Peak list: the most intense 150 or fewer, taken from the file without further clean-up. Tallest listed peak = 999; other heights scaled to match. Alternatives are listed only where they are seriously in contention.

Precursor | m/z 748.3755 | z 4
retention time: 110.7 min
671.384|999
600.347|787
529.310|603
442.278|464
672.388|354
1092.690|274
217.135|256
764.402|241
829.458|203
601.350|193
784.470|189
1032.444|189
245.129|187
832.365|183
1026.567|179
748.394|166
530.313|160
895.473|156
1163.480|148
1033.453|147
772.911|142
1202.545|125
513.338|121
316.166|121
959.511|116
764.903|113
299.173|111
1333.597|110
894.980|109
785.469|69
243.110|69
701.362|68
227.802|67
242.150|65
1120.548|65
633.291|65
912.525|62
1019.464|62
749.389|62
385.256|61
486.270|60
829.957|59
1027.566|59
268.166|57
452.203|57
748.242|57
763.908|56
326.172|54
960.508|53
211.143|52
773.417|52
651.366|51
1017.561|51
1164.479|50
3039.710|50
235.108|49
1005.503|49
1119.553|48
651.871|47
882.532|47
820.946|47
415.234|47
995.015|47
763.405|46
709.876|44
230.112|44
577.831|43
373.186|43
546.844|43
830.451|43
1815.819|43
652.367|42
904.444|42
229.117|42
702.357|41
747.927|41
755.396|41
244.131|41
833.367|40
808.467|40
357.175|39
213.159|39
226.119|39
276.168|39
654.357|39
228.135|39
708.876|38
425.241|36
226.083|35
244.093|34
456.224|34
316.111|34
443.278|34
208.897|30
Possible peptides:
#1 VAPFAGTGWDAEMIQDFKNQLAASGPLR (99%)
Calculated mass: 2989.4756 Da; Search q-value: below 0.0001; Protein match: DAGKc domain-containing protein (MXAN_7193, Q1CWB7); Position in protein: 139-166; Residues the ladder does not order: V1-P3, G6-G8, W9-D10, P26-R28
Interpreted peaks: y3 (385.26) | y4 (442.28) | y5 (529.31) | y6 (600.35) | y7 (671.38) | y8 (784.47) | y9 (912.53) | y10 (1026.57) | y11++ (577.83) | y12++ (651.37) | y13++ (708.88) | y14++ (772.91) | y15++ (829.46) | y16++ (894.98) | y17++ (959.51) | y18++ (995.02) | b3 (268.17) | b4 (415.23) | b5 (486.27) | b8 (701.36) | b12 (1202.55) | b13 (1333.60) | y7-NH3 (654.36) | y14-H2O++ (763.91) | y14-NH3++ (764.40) | y15-NH3++ (820.95) | internal PL (211.14) | internal PF-CO (217.14) | internal AGT (230.11) | internal IQ (242.15) | internal NQ (243.11) | internal QD (244.09) | internal PF (245.13) | internal FK (276.17) | internal APF (316.17) | internal IQD (357.18) | internal PFAG (373.19) | y4 isotope (443.28) | y5 isotope (530.31) | y6 isotope (601.35) | y12++ isotope (651.87) | y12++ 2nd isotope (652.37) | y7 isotope (672.39) | y14-NH3++ isotope (764.90) | y14++ isotope (773.42) | y8 isotope (785.47) | y15++ isotope (829.96) | y15++ 2nd isotope (830.45) | y10 isotope (1027.57)

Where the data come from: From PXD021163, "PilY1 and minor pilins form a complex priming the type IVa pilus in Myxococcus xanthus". Taxon: Myxococcus xanthus DK 1622. Conditions of this sample: strain: DK1622 derivative. Enzymatic digestion was performed using trypsin. The instrument used was Q Exactive.